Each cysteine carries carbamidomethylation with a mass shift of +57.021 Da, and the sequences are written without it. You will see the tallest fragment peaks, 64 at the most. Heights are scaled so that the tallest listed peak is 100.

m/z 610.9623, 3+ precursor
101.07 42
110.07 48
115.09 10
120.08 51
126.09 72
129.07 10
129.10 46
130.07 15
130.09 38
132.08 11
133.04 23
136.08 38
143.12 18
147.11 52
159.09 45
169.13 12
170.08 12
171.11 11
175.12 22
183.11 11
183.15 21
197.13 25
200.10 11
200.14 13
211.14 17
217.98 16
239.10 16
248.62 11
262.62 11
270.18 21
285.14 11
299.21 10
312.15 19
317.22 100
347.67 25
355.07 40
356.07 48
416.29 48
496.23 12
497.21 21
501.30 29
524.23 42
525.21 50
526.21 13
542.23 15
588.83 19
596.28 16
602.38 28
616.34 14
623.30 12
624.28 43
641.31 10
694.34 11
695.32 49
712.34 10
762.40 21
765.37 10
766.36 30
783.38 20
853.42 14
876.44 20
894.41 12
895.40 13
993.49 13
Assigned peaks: 147.11 [y1 +K] | 542.23 [b4] | 641.31 [b5 +V] | 712.34 [b6 +A] | 783.38 [b7 +A] | 129.10 [y1-H2O] | 130.09 [y1-NH3] | 524.23 [b4-H2O] | 525.21 [b4-NH3] | 262.62 [b4-H2O(2+)] | 623.30 [b5-H2O] | 624.28 [b5-NH3] | 312.15 [b5-H2O(2+)] | 694.34 [b6-H2O] | 695.32 [b6-NH3] | 347.67 [b6-H2O(2+)] | 765.37 [b7-H2O] | 766.36 [b7-NH3] | 894.41 [b8-NH3] | 101.07 [a1] | 143.12 [int VA-CO] | 171.11 [int VA] | 200.10 [int AQ] | 285.14 [int FH] | 110.07 [imm(H)] | 120.08 [imm(F)] | 133.04 [imm(C(cam))] | 159.09 [imm(W)]
Assignment: QEFHVAAQNCWVK(+86.00)K
Est. probability: 90%
PTMs: malonylation on K13
Explained intensity: 48%
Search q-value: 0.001
Precursor neutral mass: 1829.865 Da

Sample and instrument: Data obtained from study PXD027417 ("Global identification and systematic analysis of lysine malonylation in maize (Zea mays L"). Sample species: Zea mays. Qualitative survey of lysine malonylation in maize young leaves. Leaf protein pooled from three plants was digested, fractionated and enriched with an anti-malonyllysine antibody, then analysed by LC-MS/MS to map malonylation sites; there is no comparison between conditions. Experimental condition: strain: Qingnong-11; material: young leaves; time: four-leaf stage; setting: greenhouse, 25 °C; extract: anti-malonyllysine antibody enrichment of tryptic peptides. The peptides result from digestion with trypsin. Instrument: Q Exactive Plus, HCD.